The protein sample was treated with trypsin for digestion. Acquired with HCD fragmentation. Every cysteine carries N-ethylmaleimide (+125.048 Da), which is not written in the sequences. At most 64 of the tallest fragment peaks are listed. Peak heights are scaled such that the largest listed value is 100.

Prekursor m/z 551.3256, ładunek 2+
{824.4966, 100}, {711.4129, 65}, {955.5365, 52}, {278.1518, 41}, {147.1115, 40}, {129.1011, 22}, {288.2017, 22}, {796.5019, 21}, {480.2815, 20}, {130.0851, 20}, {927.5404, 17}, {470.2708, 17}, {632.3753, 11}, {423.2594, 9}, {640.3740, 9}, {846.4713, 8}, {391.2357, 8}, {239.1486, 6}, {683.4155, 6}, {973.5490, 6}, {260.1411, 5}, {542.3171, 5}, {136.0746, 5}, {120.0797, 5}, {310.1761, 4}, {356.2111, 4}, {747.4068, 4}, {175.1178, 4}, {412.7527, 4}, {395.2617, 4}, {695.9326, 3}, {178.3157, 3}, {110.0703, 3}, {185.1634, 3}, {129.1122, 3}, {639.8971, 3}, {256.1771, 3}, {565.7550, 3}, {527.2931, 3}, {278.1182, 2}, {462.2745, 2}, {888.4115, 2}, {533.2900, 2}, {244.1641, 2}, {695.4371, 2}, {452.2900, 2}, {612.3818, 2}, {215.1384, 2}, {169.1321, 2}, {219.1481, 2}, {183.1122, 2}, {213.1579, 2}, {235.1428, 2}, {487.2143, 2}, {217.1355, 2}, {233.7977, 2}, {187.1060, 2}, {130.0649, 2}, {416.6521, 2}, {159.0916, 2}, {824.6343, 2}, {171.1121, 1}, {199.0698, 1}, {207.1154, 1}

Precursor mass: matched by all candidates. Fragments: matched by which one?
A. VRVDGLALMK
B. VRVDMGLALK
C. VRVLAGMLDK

A, which is VRVDGLALMK. Matched b and y fragment ions: 16 for A, 7 for B and 5 for C.

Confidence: 99%
Peak identities: 824.50 b_8; 711.41 b_7; 955.54 b_9; 278.15 y_2; 147.11 y_1; 129.10 y_1-H2O; 796.50 a_8; 130.09 y_1-NH3; 927.54 a_9; 470.27 b_4; 632.38 y_6; 640.37 b_6; 846.47 y_8; 391.24 y_3; 239.15 b_2-NH3; 683.42 a_7; 260.14 y_2-H2O; 542.32 precursor-H2O++; 356.21 b_7++; 747.41 y_7; 412.75 b_8++; 129.11 immonium R; 256.18 b_2; 527.29 b_5; 462.27 y_4; 612.38 a_6; 171.11 int GL